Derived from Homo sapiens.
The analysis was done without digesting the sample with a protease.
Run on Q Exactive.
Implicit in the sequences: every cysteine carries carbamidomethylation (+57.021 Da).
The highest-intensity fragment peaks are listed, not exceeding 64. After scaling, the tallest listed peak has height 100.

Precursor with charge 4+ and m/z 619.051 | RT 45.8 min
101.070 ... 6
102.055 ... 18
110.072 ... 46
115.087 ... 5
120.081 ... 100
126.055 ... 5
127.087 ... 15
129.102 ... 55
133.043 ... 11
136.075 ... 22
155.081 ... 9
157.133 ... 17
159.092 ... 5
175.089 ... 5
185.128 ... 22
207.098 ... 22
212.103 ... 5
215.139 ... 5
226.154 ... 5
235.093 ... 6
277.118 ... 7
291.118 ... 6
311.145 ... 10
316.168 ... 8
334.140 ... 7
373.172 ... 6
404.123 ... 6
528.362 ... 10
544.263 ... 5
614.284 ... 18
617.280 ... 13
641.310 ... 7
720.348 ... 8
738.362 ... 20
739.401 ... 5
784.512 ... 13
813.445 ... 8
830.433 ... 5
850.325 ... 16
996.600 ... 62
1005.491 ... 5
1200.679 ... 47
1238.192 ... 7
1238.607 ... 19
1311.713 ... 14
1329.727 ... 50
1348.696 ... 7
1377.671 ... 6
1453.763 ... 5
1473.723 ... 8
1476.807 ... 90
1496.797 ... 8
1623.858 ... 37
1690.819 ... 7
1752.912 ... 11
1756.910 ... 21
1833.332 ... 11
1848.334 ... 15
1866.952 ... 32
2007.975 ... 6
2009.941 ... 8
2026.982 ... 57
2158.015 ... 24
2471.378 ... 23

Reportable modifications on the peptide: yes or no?
No, there is none to report.

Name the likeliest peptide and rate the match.
IAMMCNEFFEGFPDKQPRKK
How sure: confident, 99%

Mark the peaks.
imm. Q	101.070
imm. E	102.055
imm. F	120.081
y(1)-H2O+	129.102
imm. C(cam)	133.043
a(2)+	157.133
b(2)+	185.128
internal EF	277.118
b(3)+	316.168
internal FEG	334.140
internal CNE	404.123
y(4)+	528.362
y(6)+	784.512
b(7)+	850.325
y(8)+	996.600
y(16)-NH3++	1005.491
y(10)+	1200.679
y(11)-H2O+	1311.713
y(11)+	1329.727
y(12)+	1476.807
y(13)+	1623.858
y(14)+	1752.912
y(15)+	1866.952
y(16)-NH3+	2009.941
y(16)+	2026.982
y(17)+	2158.015

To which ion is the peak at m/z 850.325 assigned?
m/z 850.325 is assigned as b(7)+, that is, the first 7 residues (IAMMCNE), charge 1+.